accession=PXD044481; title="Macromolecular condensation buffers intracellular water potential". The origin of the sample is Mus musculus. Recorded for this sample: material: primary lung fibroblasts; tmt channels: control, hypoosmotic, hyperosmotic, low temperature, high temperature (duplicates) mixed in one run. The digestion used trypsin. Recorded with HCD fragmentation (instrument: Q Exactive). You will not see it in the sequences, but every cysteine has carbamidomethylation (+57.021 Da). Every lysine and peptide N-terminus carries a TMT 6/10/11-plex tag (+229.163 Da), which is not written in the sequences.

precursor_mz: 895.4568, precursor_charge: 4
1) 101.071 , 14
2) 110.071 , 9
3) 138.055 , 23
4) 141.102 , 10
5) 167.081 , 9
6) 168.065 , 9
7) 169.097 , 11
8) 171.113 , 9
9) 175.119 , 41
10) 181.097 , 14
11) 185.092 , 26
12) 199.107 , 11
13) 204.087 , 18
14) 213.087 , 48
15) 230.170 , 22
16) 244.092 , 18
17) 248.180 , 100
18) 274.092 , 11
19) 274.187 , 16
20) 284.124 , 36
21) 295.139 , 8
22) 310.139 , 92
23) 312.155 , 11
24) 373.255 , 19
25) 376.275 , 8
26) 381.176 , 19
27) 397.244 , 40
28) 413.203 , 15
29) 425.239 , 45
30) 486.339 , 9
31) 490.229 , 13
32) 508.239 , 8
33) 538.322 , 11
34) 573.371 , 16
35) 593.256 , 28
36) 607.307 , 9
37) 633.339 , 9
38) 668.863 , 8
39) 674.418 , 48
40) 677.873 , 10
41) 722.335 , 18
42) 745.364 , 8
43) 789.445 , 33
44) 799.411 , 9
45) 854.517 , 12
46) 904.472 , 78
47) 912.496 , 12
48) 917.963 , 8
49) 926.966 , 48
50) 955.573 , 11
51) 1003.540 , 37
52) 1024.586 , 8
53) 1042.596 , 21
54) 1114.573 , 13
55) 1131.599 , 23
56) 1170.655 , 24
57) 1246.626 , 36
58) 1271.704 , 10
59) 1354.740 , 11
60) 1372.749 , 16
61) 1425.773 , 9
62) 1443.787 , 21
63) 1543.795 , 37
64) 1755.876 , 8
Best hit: Q[Ammonia-loss]SLILSTSQTTAPDAPPDPTVDQVDDTSIVVR
Estimated probability: 0.65
Neutral mass: 3577.798 Da
Fragment ions: 101.071 [Imm-Q] | 141.102 [internal AP-CO] | 169.097 [internal AP] | 171.113 [internal PT-CO] | 175.119 [y1] | 181.097 [internal PT-H2O] | 185.092 [internal PD-CO] | 199.107 [internal PT] | 213.087 [internal PD] | 230.170 [intact tag] | 244.092 [internal DQ] | 274.187 [y2] | 284.124 [internal APD] | 310.139 [internal PPD] | 373.255 [y3] | 381.176 [internal PDAP] | 413.203 [internal DPTV] | 486.339 [y4] | 508.239 [internal PPDPT] | 573.371 [y5] | 593.256 [internal PDAPPD] | 607.307 [internal PPDPTV] | 674.418 [y6] | 789.445 [y7] | 854.517 [b6] | 904.472 [y8] | 917.963 [y17-H2O 2+] | 926.966 [y17 2+] | 955.573 [b7] | 1003.540 [y9] | 1024.586 [b8-H2O] | 1042.596 [b8] | 1114.573 [y10-NH3] | 1131.599 [y10] | 1170.655 [b9] | 1246.626 [y11] | 1271.704 [b10] | 1354.740 [b11-H2O] | 1372.749 [b11] | 1425.773 [b12-H2O] | 1443.787 [b12] | 1543.795 [y14] | 1755.876 [y16]